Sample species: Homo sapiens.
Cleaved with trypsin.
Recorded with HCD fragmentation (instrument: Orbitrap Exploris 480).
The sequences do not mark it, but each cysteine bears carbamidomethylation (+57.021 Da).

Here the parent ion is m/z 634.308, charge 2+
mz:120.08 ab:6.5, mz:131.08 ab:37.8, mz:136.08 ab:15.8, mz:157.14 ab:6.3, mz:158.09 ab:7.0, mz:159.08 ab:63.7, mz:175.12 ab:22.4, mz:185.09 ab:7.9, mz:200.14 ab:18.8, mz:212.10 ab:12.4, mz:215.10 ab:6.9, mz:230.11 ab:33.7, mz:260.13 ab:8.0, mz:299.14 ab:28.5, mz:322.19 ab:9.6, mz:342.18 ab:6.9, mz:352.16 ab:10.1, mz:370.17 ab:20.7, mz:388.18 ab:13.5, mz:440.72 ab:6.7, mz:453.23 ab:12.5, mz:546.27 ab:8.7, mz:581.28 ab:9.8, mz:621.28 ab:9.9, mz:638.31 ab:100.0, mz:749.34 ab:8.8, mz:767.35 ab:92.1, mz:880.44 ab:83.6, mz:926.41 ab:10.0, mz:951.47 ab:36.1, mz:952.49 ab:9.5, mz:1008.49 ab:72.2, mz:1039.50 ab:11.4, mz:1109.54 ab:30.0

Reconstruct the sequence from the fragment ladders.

With a charge of 2+, the precursor at m/z 634.308 amounts to 1266.601 Da as a neutral molecule.

y series, reading in from the C-terminus, initial value water plus a proton (19.018):
y1 175.12: +156.10 = R
y2 322.19: +147.07 = F
y3 453.23: +131.04 = M
y4 581.28: +128.05 = Q
y5 638.31: +57.03 = G
y6 767.35: +129.04 = E
y7 880.44: +113.09 = L/I
y8 951.47: +71.03 = A
y9 1008.49: +57.02 = G
y10 1109.54: +101.05 = T
Beyond the last y ion, up to the whole peptide (MH+): 158.07 = a gap (could be A + S, or G + T, in either order)

With a proton (1.007) as the starting point, the b ladder from the N-terminus reads:
b2 159.08: +158.07 = a gap (could be A + S, or G + T, in either order)
b3 260.13: +101.05 = T
b? 388.18: +128.05 = a gap (could be Q, or A + G, in either order)

Together the steps give [158.07 Da]TGALEGQMFR, with each open stretch written as its mass. Any L could be I.

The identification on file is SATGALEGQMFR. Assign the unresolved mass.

158.07: SA, 158.069 by calculation
The peptide's calculated mass is 1266.603 Da.

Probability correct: 99%
Explained peaks: 638.31 -> y5, 767.35 -> y6, 880.44 -> y7, 1008.49 -> y9, 159.08 -> b2, 131.08 -> a2, 951.47 -> y8, 230.11 -> internal ATG, 1109.54 -> y10, 299.14 -> b4-H2O, 175.12 -> y1, 370.17 -> b5-H2O, 388.18 -> b5, 453.23 -> y3, 212.10 -> internal ATG-H2O, 621.28 -> y5-NH3, 581.28 -> y4, 322.19 -> y2, 749.34 -> y6-H2O, 546.27 -> y10-H2O^2, 260.13 -> b3, 158.09 -> y1-NH3, 440.72 -> y7^2, 120.08 -> imm(F)